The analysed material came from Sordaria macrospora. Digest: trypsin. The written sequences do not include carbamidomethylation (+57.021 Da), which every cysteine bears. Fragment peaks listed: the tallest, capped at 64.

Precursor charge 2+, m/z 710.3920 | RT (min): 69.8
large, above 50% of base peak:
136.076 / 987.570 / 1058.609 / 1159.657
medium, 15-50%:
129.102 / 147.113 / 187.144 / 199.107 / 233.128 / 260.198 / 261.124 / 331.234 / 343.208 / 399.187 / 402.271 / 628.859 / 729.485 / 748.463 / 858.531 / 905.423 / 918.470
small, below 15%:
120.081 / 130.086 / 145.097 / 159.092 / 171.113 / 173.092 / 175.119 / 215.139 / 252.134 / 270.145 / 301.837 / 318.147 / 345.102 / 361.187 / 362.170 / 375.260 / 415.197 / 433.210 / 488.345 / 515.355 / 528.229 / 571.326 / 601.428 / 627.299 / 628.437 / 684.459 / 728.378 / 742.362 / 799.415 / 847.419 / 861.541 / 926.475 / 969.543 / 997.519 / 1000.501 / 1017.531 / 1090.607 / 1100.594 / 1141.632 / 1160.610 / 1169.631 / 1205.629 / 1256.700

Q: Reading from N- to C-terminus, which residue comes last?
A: The residue is lysine (K).

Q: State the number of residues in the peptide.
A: It contains 13 residues.

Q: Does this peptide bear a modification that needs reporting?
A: No, nothing to report.

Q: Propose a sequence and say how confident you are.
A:
1. YPTAEETLLAAIK, probability 0.99

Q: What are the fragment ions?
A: y1-H2O+ at 129.10, y1-NH3+ at 130.09, Imm-Y at 136.08, internal TA-CO at 145.10, y1+ at 147.11, internal PT-CO at 171.11, internal TA at 173.09, internal TL-CO at 187.14, internal PT at 199.11, internal TL at 215.14, a2+ at 233.13, internal PTA-H2O at 252.13, y2+ at 260.20, b2+ at 261.12, internal PTA at 270.15, y3+ at 331.23, b3+ at 362.17, internal PTAE at 399.19, y4+ at 402.27, b4-H2O+ at 415.20, b4+ at 433.21, y5+ at 515.36, internal PTAEE at 528.23, y11-H2O++ at 571.33, y6+ at 628.44, y12++ at 628.86, y7+ at 729.49, y8+ at 858.53, b8+ at 905.42, y9+ at 987.57, b9-H2O+ at 1000.50, y10+ at 1058.61, y11-H2O+ at 1141.63, y11+ at 1159.66, y12+ at 1256.70

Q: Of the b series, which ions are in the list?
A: b2, b3, b4 and b8.

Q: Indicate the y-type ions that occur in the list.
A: y1, y2, y3, y4, y5, y6, y7, y8, y9, y10, y11 and y12.